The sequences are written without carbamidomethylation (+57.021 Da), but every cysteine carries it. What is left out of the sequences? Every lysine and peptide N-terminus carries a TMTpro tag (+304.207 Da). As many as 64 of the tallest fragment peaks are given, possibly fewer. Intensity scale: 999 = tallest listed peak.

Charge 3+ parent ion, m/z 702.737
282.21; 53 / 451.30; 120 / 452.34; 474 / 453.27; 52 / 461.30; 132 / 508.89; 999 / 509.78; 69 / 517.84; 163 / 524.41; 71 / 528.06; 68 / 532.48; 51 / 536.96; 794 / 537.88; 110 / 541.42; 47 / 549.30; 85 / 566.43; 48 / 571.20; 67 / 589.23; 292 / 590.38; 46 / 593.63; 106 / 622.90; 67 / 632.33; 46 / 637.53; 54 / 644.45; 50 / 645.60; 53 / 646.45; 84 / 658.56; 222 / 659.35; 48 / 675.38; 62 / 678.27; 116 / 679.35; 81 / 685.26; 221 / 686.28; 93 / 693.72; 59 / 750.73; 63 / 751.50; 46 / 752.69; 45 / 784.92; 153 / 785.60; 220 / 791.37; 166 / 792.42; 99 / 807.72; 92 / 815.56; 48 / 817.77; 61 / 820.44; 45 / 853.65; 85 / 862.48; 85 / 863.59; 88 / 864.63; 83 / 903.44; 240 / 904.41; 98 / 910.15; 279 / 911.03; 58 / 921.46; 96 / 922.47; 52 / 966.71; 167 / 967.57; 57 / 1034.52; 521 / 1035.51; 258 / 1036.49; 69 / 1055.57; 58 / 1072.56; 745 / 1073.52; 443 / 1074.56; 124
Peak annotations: 536.96 -> y9++; 549.30 -> y4; 566.43 -> b7++; 593.63 -> y10++; 622.90 -> b8++; 658.56 -> b9++; 678.27 -> y5; 791.37 -> y6; 792.42 -> y6 13C; 820.44 -> b4; 862.48 -> y7; 903.44 -> b5-H2O; 904.41 -> b5-H2O 13C; 910.15 -> b13++; 921.46 -> b5; 922.47 -> b5 13C; 966.71 -> b14++; 1034.52 -> b6; 1035.51 -> b6 13C; 1055.57 -> y9-NH3; 1072.56 -> y9; 1073.52 -> y9 13C
Proposed sequence: LCELTIPLAIENFLR
How sure: very high, 99%
Competing matches: -
Formula: C90[13C]7H161N21[15N]2O26S; Backbone bonds with an ion: 10 of 14; Taxon: Homo sapiens; Observed mass: 2105.189 Da

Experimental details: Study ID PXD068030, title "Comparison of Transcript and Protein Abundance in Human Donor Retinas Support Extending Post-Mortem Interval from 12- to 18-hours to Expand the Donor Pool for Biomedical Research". Taxonomy: Homo sapiens. Sample conditions: material: retina (macular punch inferior to fovea); mixed in multiplex: post-mortem interval 12 h and 18 h, 7 donors; fraction: high pH fraction 34% acetonitrile. The digest was prepared with trypsin. Instrument = Orbitrap Eclipse; fragmentation = CID. Fragment tolerance: 0.5 m/z.